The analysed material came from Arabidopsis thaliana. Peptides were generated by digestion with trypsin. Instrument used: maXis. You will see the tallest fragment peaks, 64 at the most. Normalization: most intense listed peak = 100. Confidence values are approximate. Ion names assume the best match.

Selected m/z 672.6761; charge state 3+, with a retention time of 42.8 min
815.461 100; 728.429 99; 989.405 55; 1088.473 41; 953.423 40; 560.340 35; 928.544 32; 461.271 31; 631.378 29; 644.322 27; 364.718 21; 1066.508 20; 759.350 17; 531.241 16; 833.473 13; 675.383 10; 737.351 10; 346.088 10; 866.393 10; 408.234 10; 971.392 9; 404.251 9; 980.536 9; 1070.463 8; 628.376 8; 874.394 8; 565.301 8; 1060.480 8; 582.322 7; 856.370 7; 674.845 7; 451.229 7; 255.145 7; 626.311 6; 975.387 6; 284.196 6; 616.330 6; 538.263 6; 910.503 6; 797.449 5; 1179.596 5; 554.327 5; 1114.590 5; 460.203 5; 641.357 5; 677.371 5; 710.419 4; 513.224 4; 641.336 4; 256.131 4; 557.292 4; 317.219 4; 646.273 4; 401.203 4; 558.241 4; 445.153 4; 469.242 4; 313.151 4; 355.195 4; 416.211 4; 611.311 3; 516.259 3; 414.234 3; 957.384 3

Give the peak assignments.
| m/z | ion |
|---|---|
| 256.131 | int(SPA) |
| 313.151 | b3-H2O |
| 317.219 | y3 |
| 346.088 | int(DN[Deamidated]D) |
| 355.195 | int(SPAV) |
| 364.718 | y8 2+ |
| 401.203 | int(SEAI) |
| 404.251 | y4 |
| 408.234 | y9 2+ |
| 416.211 | int(KSEA) |
| 445.153 | int(DN[Deamidated]DV) |
| 460.203 | b4 |
| 461.271 | y5 |
| 469.242 | int(PAVGSG) |
| 531.241 | b5 |
| 560.340 | y6 |
| 616.330 | a6 |
| 626.311 | b6-H2O |
| 631.378 | y7 |
| 644.322 | b6 |
| 710.419 | y8-H2O |
| 728.429 | y8 |
| 759.350 | b7 |
| 797.449 | y9-H2O |
| 815.461 | y9 |
| 856.370 | b8-H2O |
| 928.544 | y10 |
| 971.392 | b9-H2O |
| 989.405 | b9 |
| 1060.480 | a10 |
| 1070.463 | b10-H2O |
| 1088.473 | b10 |

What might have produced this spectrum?
  DKSEAIDN[Deamidated]DVISPAVGSGIK: 98%

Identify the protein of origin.
Kinetochore-associated protein KNL-2 homolog (KNL2, F4KCE9), residues 273 to 292; it is shared, with other genes numbering 4.

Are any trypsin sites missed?
Missed cleavage count: 1; located after K2.

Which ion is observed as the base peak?
That peak, m/z 815.461, is y9: the last 9 residues (SPAVGSGIK), charge 1+.

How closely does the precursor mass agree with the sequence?
The theoretical m/z is 672.6759, which gives an error of +0.3 ppm.